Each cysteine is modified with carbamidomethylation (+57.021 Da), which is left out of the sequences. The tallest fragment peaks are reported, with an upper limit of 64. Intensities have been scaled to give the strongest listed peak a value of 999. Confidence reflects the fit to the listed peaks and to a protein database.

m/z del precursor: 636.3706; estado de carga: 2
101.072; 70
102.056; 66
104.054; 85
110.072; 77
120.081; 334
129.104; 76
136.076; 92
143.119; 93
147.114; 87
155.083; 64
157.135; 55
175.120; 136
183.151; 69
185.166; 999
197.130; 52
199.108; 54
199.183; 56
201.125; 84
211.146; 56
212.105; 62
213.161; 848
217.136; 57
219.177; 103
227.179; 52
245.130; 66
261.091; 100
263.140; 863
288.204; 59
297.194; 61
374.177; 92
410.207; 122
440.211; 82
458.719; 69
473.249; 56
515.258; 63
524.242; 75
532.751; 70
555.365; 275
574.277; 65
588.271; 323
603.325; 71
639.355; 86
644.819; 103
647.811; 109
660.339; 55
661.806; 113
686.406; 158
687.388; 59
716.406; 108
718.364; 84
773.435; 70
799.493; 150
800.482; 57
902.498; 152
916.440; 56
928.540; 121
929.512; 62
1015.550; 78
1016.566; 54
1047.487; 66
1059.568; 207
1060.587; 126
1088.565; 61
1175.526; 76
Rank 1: LVMELMPIGLR
Posterior probability: 0.99
Mods: none
Elemental formula: C57H102N14O14S2
Share of listed intensity explained: 38%
Protein: Sodium/mannose cotransporter SLC5A10 (SLC5A10, A0PJK1)
Residues: 356-366
Order not fixed by the main ion series: L1-V2, P7-G9
Peak annotations: 185.166 a2; 213.161 b2; 555.365 y5; 1059.568 y9; 686.406 y6; 799.493 y7; 175.120 y1; 928.540 y8; 374.177 int MEL; 104.054 imm(M); 102.056 imm(E); 288.204 y2; 473.249 b4

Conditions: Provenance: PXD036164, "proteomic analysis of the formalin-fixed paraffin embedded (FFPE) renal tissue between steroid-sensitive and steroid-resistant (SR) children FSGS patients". Sample from Homo sapiens. Sample details: material: kidney biopsy, formalin-fixed paraffin-embedded; clinical group: focal segmental glomerulosclerosis (children). Protease: trypsin. Measured on Q Exactive HF (HCD).